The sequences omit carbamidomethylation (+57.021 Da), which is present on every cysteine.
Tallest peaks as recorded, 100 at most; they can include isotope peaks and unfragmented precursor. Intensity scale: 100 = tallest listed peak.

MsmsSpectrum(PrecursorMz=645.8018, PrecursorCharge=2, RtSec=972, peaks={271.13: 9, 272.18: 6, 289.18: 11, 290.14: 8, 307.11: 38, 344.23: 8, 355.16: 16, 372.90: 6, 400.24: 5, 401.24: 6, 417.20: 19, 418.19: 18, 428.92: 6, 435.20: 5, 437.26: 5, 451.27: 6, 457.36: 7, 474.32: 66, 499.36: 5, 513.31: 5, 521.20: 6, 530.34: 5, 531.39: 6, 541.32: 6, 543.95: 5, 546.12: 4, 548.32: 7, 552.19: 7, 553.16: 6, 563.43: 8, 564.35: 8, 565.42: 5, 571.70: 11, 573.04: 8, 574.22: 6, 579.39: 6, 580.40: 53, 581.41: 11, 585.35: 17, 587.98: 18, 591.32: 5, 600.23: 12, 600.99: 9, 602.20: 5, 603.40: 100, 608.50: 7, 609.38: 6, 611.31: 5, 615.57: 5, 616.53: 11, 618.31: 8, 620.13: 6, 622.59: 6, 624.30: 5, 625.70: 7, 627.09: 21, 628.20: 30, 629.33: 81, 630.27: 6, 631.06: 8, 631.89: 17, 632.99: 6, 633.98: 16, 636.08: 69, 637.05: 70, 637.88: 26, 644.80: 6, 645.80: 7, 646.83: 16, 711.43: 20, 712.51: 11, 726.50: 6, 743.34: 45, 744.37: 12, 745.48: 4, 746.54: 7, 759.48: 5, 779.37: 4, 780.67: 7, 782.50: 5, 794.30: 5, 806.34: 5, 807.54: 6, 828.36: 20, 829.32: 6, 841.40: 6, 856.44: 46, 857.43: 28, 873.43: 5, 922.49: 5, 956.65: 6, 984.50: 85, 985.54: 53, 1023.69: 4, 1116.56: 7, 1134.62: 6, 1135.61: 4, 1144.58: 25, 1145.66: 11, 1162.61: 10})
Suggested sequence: RYMEYLQCK
Match confidence: confident, 99%
Mods: only the fixed ones | Elemental formula: C56H87N15O16S2 | Cleavages seen: 7 of 8 | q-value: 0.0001 | From protein: Uncharacterized protein (Tb06.26G9.580, Q587C2) | Measured neutral mass: 1289.589 Da | Order taken from the database: Y2-M3
Peak identities: 307.11: y2, 435.20: y3, 548.32: y4, 711.43: y5, 1134.62: y8, 451.27: b3, 580.40: b4, 743.34: b5, 856.44: b6, 984.50: b7, 1144.58: b8, 289.18: y2-18, 417.20: y3-18, 530.34: y4-18, 531.39: y4-17, 637.05: parent-18^2, 581.41: b4+i, 712.51: y5+i, 744.37: b5+i, 857.43: b6+i, 985.54: b7+i, 1135.61: y8+i, 1145.66: b8+i

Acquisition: Source species: Trypanosoma brucei brucei TREU927. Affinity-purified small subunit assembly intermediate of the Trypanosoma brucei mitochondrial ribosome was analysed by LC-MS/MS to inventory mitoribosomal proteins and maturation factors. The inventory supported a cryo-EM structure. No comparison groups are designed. The sample: strain: TREU927; material: affinity-purified mitoribosomal small subunit assembly intermediate. Cleavage enzyme: trypsin. Note that the instrument was LTQ Orbitrap Elite. MS2 resolution: low (0.5 m/z tolerance).